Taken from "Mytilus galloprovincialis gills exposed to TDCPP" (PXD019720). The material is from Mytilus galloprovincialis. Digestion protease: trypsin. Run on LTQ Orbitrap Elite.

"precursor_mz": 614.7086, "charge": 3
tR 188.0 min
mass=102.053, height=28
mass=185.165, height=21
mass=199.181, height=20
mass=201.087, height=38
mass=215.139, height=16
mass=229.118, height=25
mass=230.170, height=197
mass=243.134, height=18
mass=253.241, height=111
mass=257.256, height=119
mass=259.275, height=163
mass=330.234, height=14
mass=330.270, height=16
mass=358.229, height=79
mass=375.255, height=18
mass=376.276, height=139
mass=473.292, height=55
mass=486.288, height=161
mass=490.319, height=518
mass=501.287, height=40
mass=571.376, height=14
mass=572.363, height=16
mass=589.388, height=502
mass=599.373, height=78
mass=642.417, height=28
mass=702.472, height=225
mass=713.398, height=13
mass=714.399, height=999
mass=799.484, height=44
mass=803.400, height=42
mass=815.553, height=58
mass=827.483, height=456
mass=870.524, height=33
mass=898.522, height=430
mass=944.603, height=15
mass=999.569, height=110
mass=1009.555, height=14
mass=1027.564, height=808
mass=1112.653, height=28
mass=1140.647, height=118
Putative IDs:
#1 [+229.1629]-QQLDLAELLVNK[+229.1629] [99%]
Modified residues: a TMT 6/10/11-plex tag on the N-terminus and a TMT 6/10/11-plex tag on K12
Chemical formula: C77[13C]8H146N18[15N]2O24
Error: +0.6 ppm
Backbone bonds with an ion: 11 of 11
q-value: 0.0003
Protein: RING-type E3 ubiquitin transferase (MGAL_10B063918, A0A8B6CCB1)
Species: Mytilus galloprovincialis
Precursor neutral mass: 1841.104 Da
Order not fixed by the main ion series: none
Assignments:
  714.399 b4
  1027.564 b7
  490.319 y2
  589.388 y3
  827.483 b5
  898.522 b6
  702.472 y4
  230.170 cleaved tag
  486.288 b2
  376.276 y1
  1140.647 b8
  999.569 a7
  358.229 b1
  599.373 b3
  815.553 y5
  473.292 y2-NH3
  799.484 a5
  201.087 internal-AE
  870.524 a6
  1112.653 a8
  229.118 internal-LD
  243.134 internal-EL
  215.139 internal-EL-CO
  572.363 y3-NH3
  944.603 y6
  330.234 a1
  1009.555 b7-H2O
  571.376 a3